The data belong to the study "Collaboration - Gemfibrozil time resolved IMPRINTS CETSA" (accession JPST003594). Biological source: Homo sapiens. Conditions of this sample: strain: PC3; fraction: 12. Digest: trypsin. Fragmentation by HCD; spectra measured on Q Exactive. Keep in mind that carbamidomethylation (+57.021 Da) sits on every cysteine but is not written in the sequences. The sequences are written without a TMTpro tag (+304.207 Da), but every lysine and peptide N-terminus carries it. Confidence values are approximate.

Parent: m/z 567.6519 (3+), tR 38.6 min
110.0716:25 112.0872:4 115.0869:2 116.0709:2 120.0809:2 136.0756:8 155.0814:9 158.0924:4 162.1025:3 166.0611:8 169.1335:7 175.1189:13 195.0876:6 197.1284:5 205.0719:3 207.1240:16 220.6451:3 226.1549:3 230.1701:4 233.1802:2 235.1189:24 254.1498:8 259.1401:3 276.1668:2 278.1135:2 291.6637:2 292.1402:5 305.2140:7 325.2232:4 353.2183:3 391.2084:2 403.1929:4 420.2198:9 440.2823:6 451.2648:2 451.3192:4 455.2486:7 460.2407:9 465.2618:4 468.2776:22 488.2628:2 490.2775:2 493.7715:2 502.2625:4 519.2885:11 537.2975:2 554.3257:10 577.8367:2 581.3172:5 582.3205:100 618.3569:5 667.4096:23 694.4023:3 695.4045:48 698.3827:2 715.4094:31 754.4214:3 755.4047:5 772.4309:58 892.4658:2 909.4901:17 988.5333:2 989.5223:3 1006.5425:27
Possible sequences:
#1 YNIPHGPVVGSTR (prob. 99%)
Calculated mass: 1699.9330 Da
Share of listed intensity explained: 89%
Backbone bonds with an ion: 11 of 12
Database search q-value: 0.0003
From protein: Emerin (EMD, P50402)
Neutral mass: 1699.934 Da
Annotation:
175.1189 → y1+
276.1668 → y2+
420.2198 → y4+
519.2885 → y5+
618.3569 → y6+
715.4094 → y7+
772.4309 → y8+
909.4901 → y9+
455.2486 → y9++
1006.5425 → y10+
468.2776 → b1+
582.3205 → b2+
695.4045 → b3+
465.2618 → b5++
493.7715 → b6++
158.0924 → y1-NH3+
259.1401 → y2-NH3+
403.1929 → y4-NH3+
502.2625 → y5-NH3+
698.3827 → y7-NH3+
754.4214 → y8-H2O+
755.4047 → y8-NH3+
892.4658 → y9-NH3+
988.5333 → y10-H2O+
989.5223 → y10-NH3+
440.2823 → a1+
554.3257 → a2+
667.4096 → a3+
155.0814 → GP internal
169.1335 → PV-CO internal
195.0876 → HG internal
197.1284 → PV internal
207.1240 → PH-CO internal
235.1189 → PH internal
254.1498 → GPV internal
292.1402 → PHG internal
353.2183 → GPVV internal
391.2084 → HGPV internal
488.2628 → PHGPV internal
110.0716 → H immonium
112.0872 → R-NH3 immonium
136.0756 → Y immonium
305.2140 → whole tag